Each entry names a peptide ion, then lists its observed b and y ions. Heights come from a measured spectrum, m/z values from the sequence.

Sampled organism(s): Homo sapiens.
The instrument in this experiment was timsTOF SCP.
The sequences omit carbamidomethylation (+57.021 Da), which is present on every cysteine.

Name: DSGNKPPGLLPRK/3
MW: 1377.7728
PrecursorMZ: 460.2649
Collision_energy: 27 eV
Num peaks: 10
348.669 705 b7++
374.131 680 b4
400.267 999 y3
439.285 999 y8++
503.332 350 y9++
513.351 325 y4
626.435 431 y5
753.353 475 b8
780.509 824 y7
866.437 337 b9

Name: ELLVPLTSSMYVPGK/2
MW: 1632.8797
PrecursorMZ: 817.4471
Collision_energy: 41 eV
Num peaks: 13
243.134 257 b2
301.187 668 y3
356.218 999 b3
400.255 281 y4
455.286 374 b4
563.319 177 y5
694.359 167 y6
766.471 154 b7
781.391 144 y7
868.423 180 y8
969.471 224 y9
1179.608 117 y11
1278.676 291 y12

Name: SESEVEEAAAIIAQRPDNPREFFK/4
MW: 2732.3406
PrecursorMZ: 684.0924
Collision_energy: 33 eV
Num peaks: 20
304.114 769 b3
433.157 510 b4
469.248 697 y7++
532.225 453 b5
653.339 769 y10++
661.268 410 b6
717.368 870 y11++
752.886 604 y12++
809.428 999 y13++
861.347 633 b8
865.970 747 y14++
901.489 661 y15++
937.008 949 y16++
937.489 676 y7
972.526 424 y17++
1037.047 633 y18++
1052.516 187 y8
1101.569 518 y19++
1149.569 676 y9
1151.103 805 y20++

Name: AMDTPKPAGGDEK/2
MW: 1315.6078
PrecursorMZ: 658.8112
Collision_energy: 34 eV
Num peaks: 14
276.155 698 y2
318.112 879 b3
419.159 353 b4
505.225 181 y5
516.212 870 b5
576.262 646 y6
644.307 327 b6
673.315 534 y7
741.360 224 b7
801.410 999 y8
898.463 482 y9
999.511 198 y10
1114.537 370 y11
1170.510 508 b12

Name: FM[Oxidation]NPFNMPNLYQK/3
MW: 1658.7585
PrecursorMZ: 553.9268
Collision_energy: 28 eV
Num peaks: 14
295.111 256 b2
381.711 574 y6++
409.154 972 b3
438.235 864 y3
506.207 520 b4
551.319 749 y4
653.275 459 b5
665.362 472 y5
762.414 999 y6
767.318 526 b6
893.455 513 y7
898.359 344 b7
1007.498 439 y8
1222.538 61 b10

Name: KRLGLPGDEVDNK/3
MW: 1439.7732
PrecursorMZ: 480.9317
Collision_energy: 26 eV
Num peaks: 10
437.201 858 y8++
455.309 548 b4
475.251 610 y4
568.393 893 b5
590.820 981 b11++
604.294 999 y5
719.321 548 y6
776.342 663 y7
837.494 80 b8
873.395 681 y8

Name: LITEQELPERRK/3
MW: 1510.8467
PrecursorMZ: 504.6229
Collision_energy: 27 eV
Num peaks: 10
303.214 126 y2
399.751 166 y6++
459.315 191 y3
464.272 183 y7++
528.301 11 y8++
592.823 174 y9++
643.347 999 y10++
685.410 132 y5
699.889 201 y11++
827.451 107 b7

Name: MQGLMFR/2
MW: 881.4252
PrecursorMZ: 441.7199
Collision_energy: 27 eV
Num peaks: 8
260.106 160 b2
317.128 225 b3
322.187 276 y2
430.212 134 b4
453.228 233 y3
566.312 136 y4
623.333 999 y5
751.392 336 y6

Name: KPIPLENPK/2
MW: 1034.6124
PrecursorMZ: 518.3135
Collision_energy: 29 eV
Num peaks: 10
226.155 691 b2
244.166 999 y2
339.239 949 b3
487.251 440 y4
600.335 276 y5
678.419 710 b6
697.388 773 y6
792.461 371 b7
810.472 390 y7
907.525 302 y8

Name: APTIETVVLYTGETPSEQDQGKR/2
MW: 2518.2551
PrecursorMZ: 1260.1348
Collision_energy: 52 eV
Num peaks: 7
383.229 970 b4
488.294 588 y4
512.271 999 b5
712.388 588 b7
811.456 960 b8
924.540 401 b9
1044.507 646 y9

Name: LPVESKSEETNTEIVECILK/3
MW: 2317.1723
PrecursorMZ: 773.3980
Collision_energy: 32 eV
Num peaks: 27
260.197 534 y2
373.281 349 y3
381.215 819 y6++
439.255 320 b4
500.253 627 b9++
502.278 819 y8++
533.312 529 y4
550.777 645 b10++
552.802 859 y9++
607.799 749 b11++
658.322 529 b12++
660.347 372 y11++
662.354 459 y5
722.844 935 b13++
724.869 767 y12++
741.414 308 b7
761.423 767 y6
779.386 552 b14++
828.920 401 b15++
874.507 726 y7
1003.549 314 y8
1004.991 505 y17++
1054.525 999 y18++
1103.051 290 y19++
1104.597 244 y9
1214.590 267 b11
1218.640 168 y10